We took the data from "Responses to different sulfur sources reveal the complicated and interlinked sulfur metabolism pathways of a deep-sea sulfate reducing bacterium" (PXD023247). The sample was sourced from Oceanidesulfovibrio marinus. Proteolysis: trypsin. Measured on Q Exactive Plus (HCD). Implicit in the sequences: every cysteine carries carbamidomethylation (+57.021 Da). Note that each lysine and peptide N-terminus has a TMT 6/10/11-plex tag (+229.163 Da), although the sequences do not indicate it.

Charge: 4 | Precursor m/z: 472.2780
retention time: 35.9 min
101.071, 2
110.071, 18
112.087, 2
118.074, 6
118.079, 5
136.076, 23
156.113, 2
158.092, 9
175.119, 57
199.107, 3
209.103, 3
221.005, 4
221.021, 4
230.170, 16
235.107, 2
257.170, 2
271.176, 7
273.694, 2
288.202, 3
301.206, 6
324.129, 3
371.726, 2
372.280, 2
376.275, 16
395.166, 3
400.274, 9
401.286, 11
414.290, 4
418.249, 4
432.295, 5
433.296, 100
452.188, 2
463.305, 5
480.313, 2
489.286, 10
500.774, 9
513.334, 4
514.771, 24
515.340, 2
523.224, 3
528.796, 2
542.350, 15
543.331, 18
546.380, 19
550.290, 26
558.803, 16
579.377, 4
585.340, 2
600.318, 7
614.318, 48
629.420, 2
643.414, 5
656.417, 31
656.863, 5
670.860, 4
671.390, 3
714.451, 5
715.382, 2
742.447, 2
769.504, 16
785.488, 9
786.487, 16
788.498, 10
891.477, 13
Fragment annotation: 376.275 -> y1 +K, 433.296 -> y2 +G, 546.380 -> y3 +L, 273.694 -> y3 2+, 400.274 -> b2 +GI, 542.350 -> b4 +AA, 891.477 -> b7 +YAD, 514.771 -> b8 2+ +H, 550.290 -> b9 2+ +A, 614.318 -> b10 2+ +Q, 670.860 -> b11 2+ +I, 372.280 -> a2, 209.103 -> internal HA, 235.107 -> internal AY, 324.129 -> internal ADH, 395.166 -> internal ADHA, 452.188 -> internal DHAQ, 101.071 -> immonium Q, 110.071 -> immonium H, 136.076 -> immonium Y, 230.170 -> whole tag
Candidates, best first:
#1 GIAAYADHAQILGK	0.99
Modified residues: only the fixed ones; Elemental formula: C80[13C]8H142N20[15N]2O23; Precursor mass error: +0.1 ppm; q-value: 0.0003